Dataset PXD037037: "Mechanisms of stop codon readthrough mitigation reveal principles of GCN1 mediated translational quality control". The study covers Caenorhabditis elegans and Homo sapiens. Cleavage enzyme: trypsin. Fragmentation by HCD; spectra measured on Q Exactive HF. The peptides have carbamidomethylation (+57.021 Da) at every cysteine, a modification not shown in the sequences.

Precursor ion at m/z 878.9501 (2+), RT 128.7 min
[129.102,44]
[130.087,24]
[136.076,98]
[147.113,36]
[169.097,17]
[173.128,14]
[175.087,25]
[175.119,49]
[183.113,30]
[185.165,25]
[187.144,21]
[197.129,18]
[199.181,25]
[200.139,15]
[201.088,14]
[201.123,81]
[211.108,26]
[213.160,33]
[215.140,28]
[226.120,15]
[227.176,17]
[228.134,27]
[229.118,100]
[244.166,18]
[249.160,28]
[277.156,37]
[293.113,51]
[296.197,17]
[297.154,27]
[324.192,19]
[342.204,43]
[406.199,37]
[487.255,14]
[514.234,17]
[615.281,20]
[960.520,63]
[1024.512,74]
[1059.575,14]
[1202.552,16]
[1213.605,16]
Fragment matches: 147.11 (y1) | 514.23 (y4) | 615.28 (y5) | 1024.51 (y9) | 229.12 (b2) | 342.20 (b3) | 129.10 (y1-H2O) | 130.09 (y1-NH3) | 960.52 (y9-CH4SO) | 211.11 (b2-H2O) | 324.19 (b3-H2O) | 487.26 (b4-H2O) | 201.12 (a2) | 169.10 (internal PA) | 185.17 (internal VL-CO) | 187.14 (internal LT-CO) | 197.13 (internal VP) | 213.16 (internal VL) | 215.14 (internal LT) | 249.16 (internal LY-CO) | 277.16 (internal LY) | 293.11 (internal YE) | 297.15 (internal PAQ) | 406.20 (internal LYE) | 136.08 (imm Y)
Assignment: EVLYEVPAQLTGYM(ox)K (prob. 90%)
PTMs: oxidation on M14
Monoisotopic mass: 1755.8753 Da
Error: +5.9 ppm
Backbone bonds with an ion: 6 of 14
Organism: Caenorhabditis elegans
Order taken from the database: E1-V2, Y4-V6, P7-L10, G12-M14